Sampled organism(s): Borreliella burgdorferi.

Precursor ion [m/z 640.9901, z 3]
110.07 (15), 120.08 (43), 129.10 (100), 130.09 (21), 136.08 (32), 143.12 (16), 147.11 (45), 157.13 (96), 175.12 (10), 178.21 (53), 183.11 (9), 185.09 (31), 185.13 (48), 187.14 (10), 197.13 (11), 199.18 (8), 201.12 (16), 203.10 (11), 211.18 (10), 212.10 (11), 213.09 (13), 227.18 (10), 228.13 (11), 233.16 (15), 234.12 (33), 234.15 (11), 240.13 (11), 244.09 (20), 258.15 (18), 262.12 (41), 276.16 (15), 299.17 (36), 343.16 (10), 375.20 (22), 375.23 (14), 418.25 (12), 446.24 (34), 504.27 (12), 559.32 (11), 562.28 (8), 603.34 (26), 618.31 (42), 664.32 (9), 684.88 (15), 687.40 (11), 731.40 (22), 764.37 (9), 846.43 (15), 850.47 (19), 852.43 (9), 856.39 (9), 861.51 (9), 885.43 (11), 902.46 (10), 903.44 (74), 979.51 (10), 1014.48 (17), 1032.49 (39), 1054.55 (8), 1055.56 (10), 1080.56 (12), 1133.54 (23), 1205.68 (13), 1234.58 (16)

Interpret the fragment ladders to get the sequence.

Precursor (3+) at m/z 640.9901: neutral mass 1919.948 Da.

Stepping through the y ions from the C-terminus, beginning from water plus a proton (19.018):
y1 147.11: +128.09 = K
y2 276.16: +129.05 = E
y3 375.23: +99.07 = V
y4 504.27: +129.04 = E
y5 618.31: +114.04 = N
y6 731.40: +113.09 = L/I
y7 846.43: +115.03 = possibly D
y8 903.44: +57.01 = G
y9 1032.49: +129.05 = E
y10 1133.54: +101.05 = T
y11 1234.58: +101.04 = T
Subtracting the last y ion from MH+: 686.38 = an unresolved gap

b ladder (N-terminus first), start = proton (1.007):
b2 185.13: +184.12 = a gap that could be A + L/I
b3 299.17: +114.04 = N
b4 446.24: +147.07 = F
b5 559.32: +113.08 = L/I

b 559.32 plus y 1234.58 differs from the neutral mass plus two protons by 128.06 = Q

Together the steps give (184.12 Da)NFLQTTEG(115.03 Da)LNEVEK, with each open stretch written as its mass. Each L may be isoleucine.

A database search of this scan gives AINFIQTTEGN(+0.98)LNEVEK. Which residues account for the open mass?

- AI: calculated 184.121, observed 184.12
- N(+0.98): calculated 115.027, observed 115.03
The peptide's calculated mass is 1919.948 Da.

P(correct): 0.99
Marked peaks: imm. F at 120.08, y1-H2O+ at 129.10, y1-NH3+ at 130.09, y1+ at 147.11, a2+ at 157.13, int. TT-H2O at 185.09, b2+ at 185.13, int. TT at 203.10, int. IN at 228.13, int. NF-CO at 234.12, int. NE at 244.09, y2-H2O+ at 258.15, int. NF at 262.12, y2+ at 276.16, b3+ at 299.17, int. N(+0.98)LN at 343.16, int. INF at 375.20, y3+ at 375.23, a4+ at 418.25, b4+ at 446.24, y4+ at 504.27, b5+ at 559.32, y5+ at 618.31, y6+ at 731.40, y7+ at 846.43, y8-H2O+ at 885.43, y8+ at 903.44, y9-H2O+ at 1014.48, y9+ at 1032.49, y10+ at 1133.54, y11+ at 1234.58